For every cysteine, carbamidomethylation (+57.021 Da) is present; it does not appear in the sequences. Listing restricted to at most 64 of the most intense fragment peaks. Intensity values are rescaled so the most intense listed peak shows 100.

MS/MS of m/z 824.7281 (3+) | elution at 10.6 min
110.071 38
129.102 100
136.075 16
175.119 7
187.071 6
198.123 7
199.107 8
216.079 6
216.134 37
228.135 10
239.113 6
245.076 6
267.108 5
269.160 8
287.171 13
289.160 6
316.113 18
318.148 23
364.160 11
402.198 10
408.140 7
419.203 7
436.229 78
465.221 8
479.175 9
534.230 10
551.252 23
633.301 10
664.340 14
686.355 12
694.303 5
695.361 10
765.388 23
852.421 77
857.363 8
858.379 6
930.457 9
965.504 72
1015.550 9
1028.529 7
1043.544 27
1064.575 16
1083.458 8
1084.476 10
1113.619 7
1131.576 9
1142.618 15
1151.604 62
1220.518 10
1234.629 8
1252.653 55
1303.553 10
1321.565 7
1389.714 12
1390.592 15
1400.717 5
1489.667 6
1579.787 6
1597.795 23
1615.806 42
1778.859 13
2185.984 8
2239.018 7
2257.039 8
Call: SKADEYYPEHTSVLSTIDFGGR (confidence 99%)
Modifications: none
Formula: C109H162N28O38
Bond coverage: 17 of 21
Ion assignments: [(436.229, "y4"), (852.421, "y8"), (965.504, "y9"), (1151.604, "y11"), (1252.653, "y12"), (1615.806, "y15"), (110.071, "imm H"), (216.134, "b2"), (765.388, "y7"), (551.252, "y5"), (1597.795, "y15-H2O"), (316.113, "internal-ADE"), (1064.575, "y10"), (136.075, "imm Y"), (1390.592, "b12-H2O"), (664.340, "y6"), (1778.859, "y16"), (287.171, "b3"), (686.355, "y13-H2O^2"), (1389.714, "y13"), (364.160, "internal-PEH"), (695.361, "y13^2"), (402.198, "b4"), (1220.518, "b10"), (1303.553, "b11-H2O"), (534.230, "y5-NH3"), (479.175, "internal-ADEY"), (857.363, "b7"), (1083.458, "b9"), (269.160, "b3-H2O"), (2185.984, "y19"), (199.107, "b2-NH3"), (2257.039, "y20"), (198.123, "b2-H2O"), (2239.018, "y20-H2O"), (408.140, "internal-DEY"), (419.203, "y4-NH3"), (175.119, "y1"), (1321.565, "b11"), (1489.667, "b13-H2O"), (187.071, "internal-AD"), (239.113, "internal-HT"), (245.076, "internal-DE"), (289.160, "y3"), (694.303, "b6"), (267.108, "internal-EH")]

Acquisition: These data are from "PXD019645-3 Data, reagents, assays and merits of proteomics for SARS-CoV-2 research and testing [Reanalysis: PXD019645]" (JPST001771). Conditions of this sample: material: cells. enzyme=trypsin. Note that the instrument was Orbitrap Fusion Lumos.